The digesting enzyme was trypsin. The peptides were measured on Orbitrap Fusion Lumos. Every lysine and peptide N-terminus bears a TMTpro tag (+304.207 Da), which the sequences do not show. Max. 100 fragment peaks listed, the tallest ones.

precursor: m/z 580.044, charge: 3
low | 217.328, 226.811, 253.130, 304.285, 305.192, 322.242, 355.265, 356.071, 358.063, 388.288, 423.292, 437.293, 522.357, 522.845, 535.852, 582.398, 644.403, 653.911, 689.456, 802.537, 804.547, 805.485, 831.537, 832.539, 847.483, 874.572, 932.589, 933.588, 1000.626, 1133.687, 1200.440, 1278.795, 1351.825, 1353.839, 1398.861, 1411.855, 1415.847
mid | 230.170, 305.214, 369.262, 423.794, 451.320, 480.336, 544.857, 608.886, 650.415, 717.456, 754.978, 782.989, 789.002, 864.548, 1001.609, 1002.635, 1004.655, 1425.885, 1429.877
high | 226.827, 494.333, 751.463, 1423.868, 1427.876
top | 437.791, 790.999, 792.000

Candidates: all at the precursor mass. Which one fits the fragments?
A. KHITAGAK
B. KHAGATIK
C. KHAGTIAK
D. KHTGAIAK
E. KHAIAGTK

Candidate A: KHITAGAK. Series b and y, matched ions: 13 for A, 8 for B, 10 for C, 9 for D and 8 for E.

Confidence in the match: firm, 99%
Fragment ions: tag ion 305.214, b1++ 369.262, b2++ 437.791, y1 451.320, b3++ 494.333, y2 522.357, b4-H2O++ 535.852, b4++ 544.857, b6++ 608.886, b7++ 644.403, y4 650.415, y5 751.463, y6 864.548, b2 874.572, y7 1001.609